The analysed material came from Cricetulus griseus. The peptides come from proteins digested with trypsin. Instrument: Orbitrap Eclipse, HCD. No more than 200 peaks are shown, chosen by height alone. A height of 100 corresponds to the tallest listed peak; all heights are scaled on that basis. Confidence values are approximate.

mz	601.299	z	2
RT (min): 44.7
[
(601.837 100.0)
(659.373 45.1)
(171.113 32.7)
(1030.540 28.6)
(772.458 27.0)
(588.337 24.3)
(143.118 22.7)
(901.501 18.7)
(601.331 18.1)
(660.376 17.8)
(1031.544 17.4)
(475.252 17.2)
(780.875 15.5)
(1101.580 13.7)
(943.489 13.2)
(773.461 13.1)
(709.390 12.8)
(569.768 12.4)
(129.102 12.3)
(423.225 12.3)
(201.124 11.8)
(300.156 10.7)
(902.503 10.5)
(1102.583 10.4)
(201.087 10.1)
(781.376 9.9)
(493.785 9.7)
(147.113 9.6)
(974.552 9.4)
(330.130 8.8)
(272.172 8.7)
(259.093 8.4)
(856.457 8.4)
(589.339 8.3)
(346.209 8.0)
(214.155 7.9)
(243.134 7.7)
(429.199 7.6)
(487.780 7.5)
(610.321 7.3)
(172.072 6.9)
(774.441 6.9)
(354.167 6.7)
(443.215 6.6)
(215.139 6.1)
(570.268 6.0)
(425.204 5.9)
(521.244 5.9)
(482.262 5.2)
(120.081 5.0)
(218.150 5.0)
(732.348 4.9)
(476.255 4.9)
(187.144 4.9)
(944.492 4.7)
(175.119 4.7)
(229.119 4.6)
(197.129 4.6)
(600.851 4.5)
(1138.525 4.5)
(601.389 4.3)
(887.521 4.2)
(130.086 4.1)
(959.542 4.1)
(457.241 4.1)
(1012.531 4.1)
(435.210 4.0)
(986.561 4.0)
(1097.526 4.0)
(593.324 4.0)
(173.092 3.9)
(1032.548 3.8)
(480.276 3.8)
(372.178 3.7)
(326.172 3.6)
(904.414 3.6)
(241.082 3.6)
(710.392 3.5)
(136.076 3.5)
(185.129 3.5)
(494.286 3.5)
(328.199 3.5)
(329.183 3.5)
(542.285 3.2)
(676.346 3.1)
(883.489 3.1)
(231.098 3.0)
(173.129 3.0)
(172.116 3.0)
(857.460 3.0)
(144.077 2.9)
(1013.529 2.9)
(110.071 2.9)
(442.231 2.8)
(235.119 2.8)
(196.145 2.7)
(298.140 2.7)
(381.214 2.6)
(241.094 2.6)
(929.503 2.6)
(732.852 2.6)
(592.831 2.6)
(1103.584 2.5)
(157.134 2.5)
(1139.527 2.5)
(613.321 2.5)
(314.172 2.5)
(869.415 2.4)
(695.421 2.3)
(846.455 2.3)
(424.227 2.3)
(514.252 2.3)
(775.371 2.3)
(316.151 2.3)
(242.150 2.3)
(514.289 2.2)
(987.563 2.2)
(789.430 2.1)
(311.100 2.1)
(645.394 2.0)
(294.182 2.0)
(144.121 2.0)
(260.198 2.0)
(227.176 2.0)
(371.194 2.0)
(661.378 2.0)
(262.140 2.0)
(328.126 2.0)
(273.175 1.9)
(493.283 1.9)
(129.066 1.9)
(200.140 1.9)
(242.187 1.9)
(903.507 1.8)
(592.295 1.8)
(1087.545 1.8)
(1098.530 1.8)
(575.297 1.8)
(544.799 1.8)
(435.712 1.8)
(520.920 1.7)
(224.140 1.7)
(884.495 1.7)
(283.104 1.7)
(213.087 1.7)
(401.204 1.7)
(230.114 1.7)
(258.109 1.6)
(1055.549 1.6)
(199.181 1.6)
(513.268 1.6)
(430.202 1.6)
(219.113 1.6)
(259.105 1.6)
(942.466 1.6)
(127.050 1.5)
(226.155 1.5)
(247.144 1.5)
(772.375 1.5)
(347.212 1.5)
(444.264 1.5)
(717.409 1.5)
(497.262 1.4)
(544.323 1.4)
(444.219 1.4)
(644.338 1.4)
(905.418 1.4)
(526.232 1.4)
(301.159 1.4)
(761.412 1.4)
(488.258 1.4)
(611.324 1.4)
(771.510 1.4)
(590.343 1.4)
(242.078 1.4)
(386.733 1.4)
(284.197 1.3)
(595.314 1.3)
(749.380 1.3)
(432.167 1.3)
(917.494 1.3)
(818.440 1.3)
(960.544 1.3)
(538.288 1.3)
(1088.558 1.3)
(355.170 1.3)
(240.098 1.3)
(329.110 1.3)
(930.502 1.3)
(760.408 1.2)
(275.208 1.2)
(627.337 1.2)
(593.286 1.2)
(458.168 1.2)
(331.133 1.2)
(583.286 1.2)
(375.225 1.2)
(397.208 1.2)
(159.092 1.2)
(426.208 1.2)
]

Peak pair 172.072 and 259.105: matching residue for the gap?
The observed gap, 87.033, agrees with the residue mass of serine (S), 87.032.

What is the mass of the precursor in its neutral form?
1200.583 Da, the result of (m/z minus 1.00728) times 2.

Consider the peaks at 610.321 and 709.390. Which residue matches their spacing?
The step is 99.069; valine (V) has residue mass 99.068 and matches it.

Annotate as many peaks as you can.
y1 +K 147.113, y2 +F 294.182, y3 +S 381.214, y4 +T 482.262, y5 +Q 610.321, y6 +V 709.390, y7 +F 856.457, y8 +S 943.489, y10 +GS 1087.545, b2 +NG 172.072, b3 +S 259.105, y1-H2O 129.102, y1-NH3 130.086, b3-H2O 241.094, b3-NH3 242.078, b4-H2O 328.126, b4-NH3 329.110, a2 144.077, prec-H2O(2+) 592.295, imm. F 120.081, y5+i 611.324, y6+i 710.392, y7+i 857.460, y8+i 944.492, y10+i 1088.558

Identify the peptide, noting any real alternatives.
NGSSFVQTSFK
Conf.: secure

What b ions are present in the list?
b2 and b3.